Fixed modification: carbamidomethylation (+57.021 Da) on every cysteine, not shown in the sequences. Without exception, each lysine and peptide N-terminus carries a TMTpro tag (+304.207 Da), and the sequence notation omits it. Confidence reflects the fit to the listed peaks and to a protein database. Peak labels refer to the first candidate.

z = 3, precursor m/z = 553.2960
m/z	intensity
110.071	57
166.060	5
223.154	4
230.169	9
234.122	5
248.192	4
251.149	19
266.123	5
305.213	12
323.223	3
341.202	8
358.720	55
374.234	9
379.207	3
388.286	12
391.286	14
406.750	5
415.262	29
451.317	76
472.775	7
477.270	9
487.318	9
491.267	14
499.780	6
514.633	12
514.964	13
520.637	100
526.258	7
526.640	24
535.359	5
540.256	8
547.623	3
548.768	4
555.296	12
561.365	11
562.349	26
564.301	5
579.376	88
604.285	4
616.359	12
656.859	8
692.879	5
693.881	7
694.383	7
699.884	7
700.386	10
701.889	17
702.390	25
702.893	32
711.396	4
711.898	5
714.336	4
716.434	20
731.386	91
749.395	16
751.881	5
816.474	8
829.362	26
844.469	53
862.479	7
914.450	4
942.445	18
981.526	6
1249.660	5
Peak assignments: 451.317 (y1 +K); 579.376 (y2 +Q); 716.434 (y3 +H); 358.720 (y3^2+); 415.262 (y4^2+ +L); 472.775 (y5^2+ +D); 714.336 (b3 +S[+79.9663]LE); 829.362 (b4 +D); 942.445 (b5 +L); 540.256 (b6^2+ +H); 604.285 (b7^2+ +Q); 561.365 (y2-18); 562.349 (y2-17); 406.750 (y4-17^2+); 487.318 (b2-98); 616.359 (b3-98); 731.386 (b4-98); 844.469 (b5-98); 981.526 (b6-98); 491.267 (b6-98^2+); 555.296 (b7-98^2+); 914.450 (a5); 520.637 (precursor-98^3+); 547.623 (precursor-17^3+); 223.154 (LH-28 internal); 251.149 (LH internal); 266.123 (HQ internal); 379.207 (LHQ internal); 110.071 (Imm-H); 305.213 (intact tag)
Proposed sequence: S[+79.9663]LEDLHQK
Certainty: 0.99
Alternatives: n/a
Modifications: phosphorylation on S1
Monoisotopic mass: 1656.8733 Da
Mass error: -4.3 ppm
Intensity explained: 71%
Backbone bonds with an ion: 5 of 7
Measured neutral mass: 1656.866 Da
Order taken from the database: S1-E3

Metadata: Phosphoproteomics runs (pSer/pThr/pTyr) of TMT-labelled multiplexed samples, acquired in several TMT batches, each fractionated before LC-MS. Sample details: fraction: 6. Cleavage enzyme: trypsin. Fragmentation used: HCD.